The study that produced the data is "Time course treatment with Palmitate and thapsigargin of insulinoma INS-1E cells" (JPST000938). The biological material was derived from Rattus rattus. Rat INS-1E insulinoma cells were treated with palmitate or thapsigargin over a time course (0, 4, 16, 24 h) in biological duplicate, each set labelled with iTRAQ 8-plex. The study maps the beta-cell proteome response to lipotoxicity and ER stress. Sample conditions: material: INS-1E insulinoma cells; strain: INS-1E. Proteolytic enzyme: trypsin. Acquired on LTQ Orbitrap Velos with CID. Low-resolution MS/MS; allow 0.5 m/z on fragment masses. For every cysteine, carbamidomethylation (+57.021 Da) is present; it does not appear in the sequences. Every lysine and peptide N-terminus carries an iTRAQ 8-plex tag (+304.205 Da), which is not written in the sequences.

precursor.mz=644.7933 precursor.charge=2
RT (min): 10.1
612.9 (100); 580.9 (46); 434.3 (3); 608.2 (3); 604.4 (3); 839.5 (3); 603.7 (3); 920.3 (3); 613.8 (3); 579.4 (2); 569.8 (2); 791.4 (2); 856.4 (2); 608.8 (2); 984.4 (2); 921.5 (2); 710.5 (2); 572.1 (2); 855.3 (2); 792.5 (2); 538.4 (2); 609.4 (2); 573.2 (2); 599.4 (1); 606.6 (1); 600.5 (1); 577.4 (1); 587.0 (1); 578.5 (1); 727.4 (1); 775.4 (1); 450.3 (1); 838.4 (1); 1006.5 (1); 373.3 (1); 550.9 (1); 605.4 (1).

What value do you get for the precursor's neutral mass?
Evaluating 2 × (m/z − 1.00728) gives 1287.572 Da.

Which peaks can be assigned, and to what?
y4 = 579.4 | b1 = 434.3 | b4 = 839.5

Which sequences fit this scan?
EM[Oxidation]EEQM[Oxidation]R
Certainty: 0.99
Not ruled out: -

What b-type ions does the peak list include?
b1 and b4.

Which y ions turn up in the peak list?
y4.

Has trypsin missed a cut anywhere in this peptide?
The peptide contains none.